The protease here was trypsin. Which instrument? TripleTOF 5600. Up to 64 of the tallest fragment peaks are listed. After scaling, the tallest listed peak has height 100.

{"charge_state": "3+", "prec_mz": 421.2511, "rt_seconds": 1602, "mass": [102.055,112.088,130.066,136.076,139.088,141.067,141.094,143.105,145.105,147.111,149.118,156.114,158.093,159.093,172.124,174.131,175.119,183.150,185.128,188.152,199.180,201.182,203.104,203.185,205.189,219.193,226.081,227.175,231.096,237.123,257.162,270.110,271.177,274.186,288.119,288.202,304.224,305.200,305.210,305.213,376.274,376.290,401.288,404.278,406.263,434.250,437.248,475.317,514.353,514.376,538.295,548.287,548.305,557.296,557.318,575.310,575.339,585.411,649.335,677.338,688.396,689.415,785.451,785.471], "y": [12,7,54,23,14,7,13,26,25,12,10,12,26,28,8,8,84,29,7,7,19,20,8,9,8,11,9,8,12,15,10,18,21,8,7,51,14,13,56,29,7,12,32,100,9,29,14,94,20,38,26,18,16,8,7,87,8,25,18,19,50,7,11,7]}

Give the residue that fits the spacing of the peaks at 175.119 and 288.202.
That is a gap of 113.083, so it matches leucine or isoleucine (L/I) (residue mass 113.084).

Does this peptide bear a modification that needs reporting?
Yes, this peptide has an iTRAQ 8-plex tag on the N-terminus.

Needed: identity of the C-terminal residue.
Arginine (R)

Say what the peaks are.
175.119 -> y1, 288.202 -> y2, 401.288 -> y3, 514.376 -> y4, 585.411 -> y5, 434.250 -> b1, 548.305 -> b2, 677.338 -> b3, 158.093 -> y1-NH3, 271.177 -> y2-NH3, 406.263 -> a1, 649.335 -> a3, 102.055 -> Imm-E, 112.088 -> Imm-R-NH3, 305.213 -> cleaved tag

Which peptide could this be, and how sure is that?
1) [iTRAQ8plex]-ENEALLLR | very strong

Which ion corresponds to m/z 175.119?
The signal at m/z 175.119 corresponds to y1, namely the last residue (R), charge 1+.